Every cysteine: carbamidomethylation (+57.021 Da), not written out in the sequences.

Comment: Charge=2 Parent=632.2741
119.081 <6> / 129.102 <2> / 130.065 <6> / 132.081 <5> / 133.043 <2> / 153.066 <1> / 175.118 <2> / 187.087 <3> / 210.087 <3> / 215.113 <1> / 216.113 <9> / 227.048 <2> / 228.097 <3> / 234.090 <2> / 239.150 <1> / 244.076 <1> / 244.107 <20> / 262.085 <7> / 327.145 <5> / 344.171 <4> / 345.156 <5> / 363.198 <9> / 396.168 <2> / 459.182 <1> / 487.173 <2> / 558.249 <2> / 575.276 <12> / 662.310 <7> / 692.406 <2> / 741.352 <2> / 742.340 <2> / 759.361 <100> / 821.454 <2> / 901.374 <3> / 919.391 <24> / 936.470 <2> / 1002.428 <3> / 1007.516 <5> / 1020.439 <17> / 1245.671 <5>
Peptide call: GWTCPSPDSTR
ID confidence: 99%
Formula: C52H78N16O19S
Bonds covered: 7 of 10
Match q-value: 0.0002
Precursor neutral mass: 1262.534 Da
Order not fixed by the main ion series: G1-W2, P7-D8, S9-T10
Fragment annotation: 175.12 [y1], 363.20 [y3], 575.28 [y5], 662.31 [y6], 759.36 [y7], 919.39 [y8], 1020.44 [y9], 244.11 [b2], 345.16 [b3], 558.25 [y5-NH3], 741.35 [y7-H2O], 742.34 [y7-NH3], 901.37 [y8-H2O], 1002.43 [y9-H2O], 327.15 [b3-H2O], 487.17 [b4-H2O], 216.11 [a2], 234.09 [int(TC-CO)], 244.08 [int(TC-H2O)], 262.09 [int(TC)], 133.04 [immonium C(cam)]

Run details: Digestion enzyme: trypsin. What were the spectra measured on? Orbitrap Fusion Lumos.